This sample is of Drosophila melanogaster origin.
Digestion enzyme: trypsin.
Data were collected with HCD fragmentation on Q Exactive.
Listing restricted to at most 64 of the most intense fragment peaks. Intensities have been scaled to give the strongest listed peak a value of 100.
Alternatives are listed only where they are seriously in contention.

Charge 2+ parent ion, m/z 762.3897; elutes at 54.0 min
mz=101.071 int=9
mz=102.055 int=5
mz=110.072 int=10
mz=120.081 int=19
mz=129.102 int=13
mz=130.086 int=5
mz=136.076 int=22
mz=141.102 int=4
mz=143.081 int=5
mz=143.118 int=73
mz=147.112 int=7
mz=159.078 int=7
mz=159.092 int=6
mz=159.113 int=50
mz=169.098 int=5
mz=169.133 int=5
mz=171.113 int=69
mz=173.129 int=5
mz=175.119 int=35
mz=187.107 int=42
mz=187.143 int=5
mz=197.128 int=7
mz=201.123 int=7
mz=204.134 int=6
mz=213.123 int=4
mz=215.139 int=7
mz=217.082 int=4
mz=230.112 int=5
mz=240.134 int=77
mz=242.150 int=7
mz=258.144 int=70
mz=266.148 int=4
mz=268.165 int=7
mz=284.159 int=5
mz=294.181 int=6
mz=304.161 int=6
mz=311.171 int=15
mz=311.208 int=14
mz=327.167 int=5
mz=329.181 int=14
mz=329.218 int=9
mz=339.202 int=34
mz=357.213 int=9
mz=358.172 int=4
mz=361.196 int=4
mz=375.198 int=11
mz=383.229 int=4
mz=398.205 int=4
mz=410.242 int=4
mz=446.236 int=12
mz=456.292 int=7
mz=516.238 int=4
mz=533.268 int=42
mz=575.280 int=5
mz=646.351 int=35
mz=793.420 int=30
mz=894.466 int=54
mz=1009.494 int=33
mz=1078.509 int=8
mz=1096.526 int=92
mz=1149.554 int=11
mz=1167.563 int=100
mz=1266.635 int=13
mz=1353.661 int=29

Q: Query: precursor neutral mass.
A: 1522.765 Da = 2 × (m/z − 1.00728).

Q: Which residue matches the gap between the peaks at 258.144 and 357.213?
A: Gap 99.069: valine (V), residue mass 99.068.

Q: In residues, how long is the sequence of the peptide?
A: 15 residues.

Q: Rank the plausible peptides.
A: AVSVASDTFISAAER
How sure: 99%

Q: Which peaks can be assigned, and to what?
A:
102.055,Imm-E
120.081,Imm-F
143.081,int(AA)
143.118,a2
159.078,int(AS)
159.113,int(VS-28)
169.098,int(VS-18)
171.113,b2
173.129,int(IS-28)
175.119,y1
187.107,int(VS)
201.123,int(IS)
217.082,int(DT)
230.112,int(SAA)
240.134,b3-18
258.144,b3
304.161,y2
329.218,a4
339.202,b4-18
357.213,b4
358.172,y3-17
375.198,y3
410.242,b5-18
446.236,y4
516.238,y5-17
533.268,y5
575.280,y11-18(2+)
646.351,y6
793.420,y7
894.466,y8
1009.494,y9
1078.509,y10-18
1096.526,y10
1149.554,y11-18
1167.563,y11
1266.635,y12
1353.661,y13